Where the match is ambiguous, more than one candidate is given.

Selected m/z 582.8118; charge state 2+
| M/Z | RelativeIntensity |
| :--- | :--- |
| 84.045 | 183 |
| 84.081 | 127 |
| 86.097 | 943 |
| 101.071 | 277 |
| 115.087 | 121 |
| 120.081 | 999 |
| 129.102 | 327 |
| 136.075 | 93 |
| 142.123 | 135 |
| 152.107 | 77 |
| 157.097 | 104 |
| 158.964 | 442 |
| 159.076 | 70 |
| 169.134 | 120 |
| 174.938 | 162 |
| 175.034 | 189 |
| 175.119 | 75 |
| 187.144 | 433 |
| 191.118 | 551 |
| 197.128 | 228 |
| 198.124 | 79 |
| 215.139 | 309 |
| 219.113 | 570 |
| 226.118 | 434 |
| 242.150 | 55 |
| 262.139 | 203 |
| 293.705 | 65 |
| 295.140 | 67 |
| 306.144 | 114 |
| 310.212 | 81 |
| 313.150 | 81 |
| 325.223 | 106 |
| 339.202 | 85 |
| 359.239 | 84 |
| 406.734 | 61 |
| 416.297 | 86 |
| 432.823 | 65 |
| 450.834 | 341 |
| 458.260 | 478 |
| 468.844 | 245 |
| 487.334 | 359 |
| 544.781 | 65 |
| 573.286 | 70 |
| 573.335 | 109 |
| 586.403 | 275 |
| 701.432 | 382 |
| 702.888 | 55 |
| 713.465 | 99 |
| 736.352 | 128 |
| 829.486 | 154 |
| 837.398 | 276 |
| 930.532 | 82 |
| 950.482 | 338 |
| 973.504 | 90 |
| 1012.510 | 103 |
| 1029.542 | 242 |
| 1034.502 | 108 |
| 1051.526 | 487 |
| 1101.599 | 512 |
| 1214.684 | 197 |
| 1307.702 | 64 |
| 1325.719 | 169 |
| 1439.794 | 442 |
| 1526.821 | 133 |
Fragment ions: 84.08 -> imm K-NH3; 86.10 -> imm L/I; 136.08 -> imm Y; 187.14 -> a2; 197.13 -> b2-H2O; 215.14 -> b2; 262.14 -> y2; 310.21 -> b3-H2O; 325.22 -> internal PVK; 458.26 -> y4; 573.29 -> y5; 736.35 -> y6; 837.40 -> y7; 950.48 -> y8; 1034.50 -> y9-NH3; 1051.53 -> y9
Call: LTLTYDPVKD
ID confidence: 0.99
Mods: none
Chemical formula: C53H85N11O18
Error: +1.4 ppm
Cleavages seen: 7 of 9
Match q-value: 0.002
Taxon: Nitrososphaera viennensis
Neutral mass: 1163.609 Da
Termini: one end was not made by the enzyme

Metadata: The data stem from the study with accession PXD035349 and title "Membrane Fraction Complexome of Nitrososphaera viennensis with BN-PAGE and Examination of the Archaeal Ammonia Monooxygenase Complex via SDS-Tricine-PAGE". Sample from Nitrososphaera viennensis EN76. Experimental condition: strain: EN76; material: membrane fraction; medium: freshwater medium with ammonium chloride and pyruvate; setting: continuous bioreactor culture; extract: n-dodecyl-beta-D-maltoside solubilised membrane proteins, gel bands. The proteins had been digested by trypsin. Which instrument? Q Exactive HF. The peak lists were processed by MaxQuant, which moves fragments of known charge to their 1+ m/z.